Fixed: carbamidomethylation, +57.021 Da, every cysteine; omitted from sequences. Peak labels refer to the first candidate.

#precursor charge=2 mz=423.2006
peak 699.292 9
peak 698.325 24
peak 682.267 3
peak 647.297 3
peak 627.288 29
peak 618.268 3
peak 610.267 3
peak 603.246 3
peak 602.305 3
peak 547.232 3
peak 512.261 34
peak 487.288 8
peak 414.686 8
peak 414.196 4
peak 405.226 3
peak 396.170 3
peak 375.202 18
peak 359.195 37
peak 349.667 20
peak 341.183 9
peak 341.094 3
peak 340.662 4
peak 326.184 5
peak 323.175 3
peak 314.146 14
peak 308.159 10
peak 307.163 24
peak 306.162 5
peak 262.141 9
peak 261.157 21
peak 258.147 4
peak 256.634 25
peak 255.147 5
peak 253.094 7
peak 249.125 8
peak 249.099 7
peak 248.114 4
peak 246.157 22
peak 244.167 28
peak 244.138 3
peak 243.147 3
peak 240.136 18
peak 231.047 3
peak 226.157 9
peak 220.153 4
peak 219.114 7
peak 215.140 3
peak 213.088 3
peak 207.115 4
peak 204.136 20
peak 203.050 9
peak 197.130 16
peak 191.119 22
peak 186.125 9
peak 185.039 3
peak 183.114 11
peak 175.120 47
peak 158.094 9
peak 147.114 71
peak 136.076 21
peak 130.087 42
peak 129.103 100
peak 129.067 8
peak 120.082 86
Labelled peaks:
175.120,y1 +R
246.157,y2 +A
375.202,y3 +E
512.261,y4 +H
256.634,y4 2+
627.288,y5 +D
314.146,y5 2+
698.325,y6 +A
349.667,y6 2+
219.114,b2 +FA
158.094,y1-NH3
610.267,y5-NH3
340.662,y6-H2O 2+
191.119,a2
414.196,prec-H2O 2+
414.686,prec-NH3 2+
120.082,Imm-F
Sequences that fit: {"FADHEAR": "almost certain"}
Modified residues: none
Monoisotopic mass: 844.3828 Da
Precursor mass error: +4.6 ppm
Intensity explained: 39%
Cleavages seen: 6 of 6
Neutral mass: 844.387 Da

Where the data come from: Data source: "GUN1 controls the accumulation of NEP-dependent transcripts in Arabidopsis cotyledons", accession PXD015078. This sample is of Arabidopsis thaliana origin. Sample details: strain: Col-0; genotype: wild type; material: seedlings (cotyledons); treatment: lincomycin; time: 6 days after sowing; extract: soluble protein fraction. For digestion, trypsin was used. Data were collected on Q Exactive.